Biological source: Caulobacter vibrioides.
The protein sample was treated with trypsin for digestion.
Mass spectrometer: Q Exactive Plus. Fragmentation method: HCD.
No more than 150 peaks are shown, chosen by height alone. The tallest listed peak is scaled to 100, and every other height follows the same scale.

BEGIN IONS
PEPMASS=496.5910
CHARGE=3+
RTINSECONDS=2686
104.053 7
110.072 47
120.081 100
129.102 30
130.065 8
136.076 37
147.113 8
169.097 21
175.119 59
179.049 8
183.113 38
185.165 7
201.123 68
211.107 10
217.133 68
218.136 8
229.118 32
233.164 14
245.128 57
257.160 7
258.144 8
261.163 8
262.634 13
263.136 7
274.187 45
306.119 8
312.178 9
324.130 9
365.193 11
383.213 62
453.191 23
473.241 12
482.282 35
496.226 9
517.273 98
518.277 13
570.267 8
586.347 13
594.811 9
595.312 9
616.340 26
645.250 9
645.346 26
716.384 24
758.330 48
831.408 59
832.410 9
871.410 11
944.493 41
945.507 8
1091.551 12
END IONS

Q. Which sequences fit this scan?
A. EVAPFIDAYVAHR
Probability: 99%

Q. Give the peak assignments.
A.
mz,ion
175.119,y1
312.178,y2
383.213,y3
482.282,y4
645.346,y5
716.384,y6
831.408,y7
944.493,y8
594.811,y10++
229.118,b2
211.107,b2-H2O
201.123,a2
169.097,AP internal
217.133,PF-CO internal
245.128,PF internal
263.136,YV internal
473.241,PFID internal
110.072,imm H
120.081,imm F
136.076,imm Y
218.136,PF-CO internal isotope
595.312,y10++ isotope
832.410,y7 isotope

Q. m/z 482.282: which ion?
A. m/z 482.282 = y4; the last 4 residues (VAHR), charge 1+.

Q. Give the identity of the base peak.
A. Assignment for m/z 120.081: imm F, i.e. the immonium ion of phenylalanine.

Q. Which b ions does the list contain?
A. b2.